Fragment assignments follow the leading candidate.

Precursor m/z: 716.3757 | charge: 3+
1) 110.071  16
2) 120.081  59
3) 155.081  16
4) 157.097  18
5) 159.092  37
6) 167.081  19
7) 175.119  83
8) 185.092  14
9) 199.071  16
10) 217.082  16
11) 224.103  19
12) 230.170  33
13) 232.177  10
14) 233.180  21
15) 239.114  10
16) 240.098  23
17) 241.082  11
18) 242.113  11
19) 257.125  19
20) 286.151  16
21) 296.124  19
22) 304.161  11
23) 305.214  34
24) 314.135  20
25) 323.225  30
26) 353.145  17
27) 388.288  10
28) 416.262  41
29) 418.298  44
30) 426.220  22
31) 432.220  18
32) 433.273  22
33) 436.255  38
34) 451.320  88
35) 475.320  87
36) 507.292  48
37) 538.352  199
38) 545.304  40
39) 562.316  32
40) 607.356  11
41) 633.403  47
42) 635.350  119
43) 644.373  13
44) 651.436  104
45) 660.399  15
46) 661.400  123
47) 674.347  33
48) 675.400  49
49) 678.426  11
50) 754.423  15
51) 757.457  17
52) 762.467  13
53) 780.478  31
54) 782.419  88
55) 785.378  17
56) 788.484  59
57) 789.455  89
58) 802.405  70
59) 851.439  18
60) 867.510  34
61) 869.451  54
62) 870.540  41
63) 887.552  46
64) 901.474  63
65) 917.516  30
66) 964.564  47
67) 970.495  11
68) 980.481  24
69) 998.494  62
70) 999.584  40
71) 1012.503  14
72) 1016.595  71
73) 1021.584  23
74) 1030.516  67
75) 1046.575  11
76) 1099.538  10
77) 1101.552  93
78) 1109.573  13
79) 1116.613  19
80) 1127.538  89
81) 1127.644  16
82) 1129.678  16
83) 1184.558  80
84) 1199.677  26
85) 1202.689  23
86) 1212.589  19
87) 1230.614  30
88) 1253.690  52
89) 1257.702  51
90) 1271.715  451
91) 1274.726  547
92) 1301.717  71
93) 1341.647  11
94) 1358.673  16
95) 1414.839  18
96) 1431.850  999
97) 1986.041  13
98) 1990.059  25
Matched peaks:
175.119 y1
304.161 y2
432.220 y3
545.304 y4
674.347 y5
802.405 y6
901.474 y7
1030.516 y8
1101.552 y9
418.298 b1
475.320 b2
661.400 b3
789.455 b4
917.516 b5
286.151 y2-H2O
785.378 y6-NH3
1012.503 y8-H2O
1212.589 y10-H2O
633.403 a3
159.092 imm(W)
305.214 intact tag
Candidate: [TMTpro]-LGWQQQ[Deamidated]AEVQELQER
How sure: 0.60
Other candidates: [TMTpro]-LGWQQQAEVQELQER with an M+1 precursor (0.40)
Species: Rattus norvegicus

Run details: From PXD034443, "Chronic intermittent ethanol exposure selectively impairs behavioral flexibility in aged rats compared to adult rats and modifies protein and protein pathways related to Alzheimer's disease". In terms of species, the sample is from Rattus norvegicus. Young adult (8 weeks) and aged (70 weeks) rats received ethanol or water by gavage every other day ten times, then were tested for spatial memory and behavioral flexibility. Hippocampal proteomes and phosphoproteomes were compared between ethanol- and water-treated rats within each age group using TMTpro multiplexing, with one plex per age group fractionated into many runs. Recorded for this sample: material: hippocampus; time: aged (70 weeks old at start); tmt mix: ethanol gavage and water gavage rats; fraction: 22. The enzyme used for digestion was trypsin. The instrument in this experiment was Q Exactive HF.